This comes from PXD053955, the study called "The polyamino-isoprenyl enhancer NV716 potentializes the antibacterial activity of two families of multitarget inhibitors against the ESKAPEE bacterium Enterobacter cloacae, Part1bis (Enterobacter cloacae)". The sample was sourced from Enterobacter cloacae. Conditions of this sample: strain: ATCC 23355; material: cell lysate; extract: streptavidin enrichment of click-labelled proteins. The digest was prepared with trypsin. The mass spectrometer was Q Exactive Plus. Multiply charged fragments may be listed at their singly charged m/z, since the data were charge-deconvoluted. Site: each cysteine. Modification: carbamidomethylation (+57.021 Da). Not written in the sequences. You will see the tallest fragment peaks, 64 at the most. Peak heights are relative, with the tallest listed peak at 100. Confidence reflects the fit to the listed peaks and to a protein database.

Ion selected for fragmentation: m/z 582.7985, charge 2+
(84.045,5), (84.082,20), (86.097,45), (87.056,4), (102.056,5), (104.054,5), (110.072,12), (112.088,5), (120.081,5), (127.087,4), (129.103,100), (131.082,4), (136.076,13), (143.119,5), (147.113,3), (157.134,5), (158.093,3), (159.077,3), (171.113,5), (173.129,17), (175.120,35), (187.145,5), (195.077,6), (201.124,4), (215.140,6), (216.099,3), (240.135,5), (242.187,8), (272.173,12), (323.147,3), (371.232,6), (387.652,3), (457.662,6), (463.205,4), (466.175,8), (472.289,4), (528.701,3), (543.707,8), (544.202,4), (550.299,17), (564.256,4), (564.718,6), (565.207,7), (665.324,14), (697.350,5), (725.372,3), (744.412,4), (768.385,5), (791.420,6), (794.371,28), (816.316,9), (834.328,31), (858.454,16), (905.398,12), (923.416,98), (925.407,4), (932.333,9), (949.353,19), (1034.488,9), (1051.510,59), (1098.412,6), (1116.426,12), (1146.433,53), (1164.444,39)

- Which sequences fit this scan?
  IKEEDFIDR
Probability: 99%
Other contenders: none

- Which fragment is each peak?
  E-H2O immonium (84.045), K-NH3 immonium (84.082), L/I immonium (86.097), E immonium (102.056), R-NH3 immonium (112.088), F immonium (120.081), y1-NH3 (158.093), y1 (175.120), b2 (242.187), b3 (371.232), y4 (550.299), y5 (665.324), y6 (794.371), y7-H2O (905.398), y7 (923.416), y8-NH3 (1034.488), y8 (1051.510)

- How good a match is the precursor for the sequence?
  Since the calculated m/z is 582.7984, the error works out to +0.2 ppm.

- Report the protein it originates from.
  DNA gyrase subunit A (gyrA, A0A7H8UF28), residues 572 to 580 (other genes whose proteins hold it: 1).